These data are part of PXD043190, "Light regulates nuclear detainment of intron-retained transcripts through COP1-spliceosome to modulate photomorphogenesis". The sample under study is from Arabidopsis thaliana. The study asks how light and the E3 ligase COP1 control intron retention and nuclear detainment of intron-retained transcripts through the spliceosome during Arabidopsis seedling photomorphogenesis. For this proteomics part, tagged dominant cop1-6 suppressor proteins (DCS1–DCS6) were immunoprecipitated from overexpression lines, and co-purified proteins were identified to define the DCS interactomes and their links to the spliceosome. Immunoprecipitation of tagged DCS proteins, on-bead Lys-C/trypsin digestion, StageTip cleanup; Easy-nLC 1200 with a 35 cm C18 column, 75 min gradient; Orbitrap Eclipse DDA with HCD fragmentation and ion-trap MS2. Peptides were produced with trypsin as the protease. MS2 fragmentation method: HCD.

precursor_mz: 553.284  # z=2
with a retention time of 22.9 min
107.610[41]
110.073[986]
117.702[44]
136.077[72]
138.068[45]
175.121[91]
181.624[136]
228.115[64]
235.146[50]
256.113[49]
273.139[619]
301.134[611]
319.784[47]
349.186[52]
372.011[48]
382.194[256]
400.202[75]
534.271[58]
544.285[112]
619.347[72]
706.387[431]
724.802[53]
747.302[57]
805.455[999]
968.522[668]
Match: HYVSTLTER - 99%
Modifications: none | Calculated mass: 1104.5564 Da | Matched intensity: 87% | Cleavages seen: 5 of 8 | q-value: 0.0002
Assignments: 805.46 (y7) | 110.07 (imm(H)) | 968.52 (y8) | 273.14 (a2) | 301.13 (b2) | 706.39 (y6) | 382.19 (b3-H2O) | 544.29 (prec-H2O++) | 175.12 (y1) | 400.20 (b3) | 619.35 (y5) | 136.08 (imm(Y))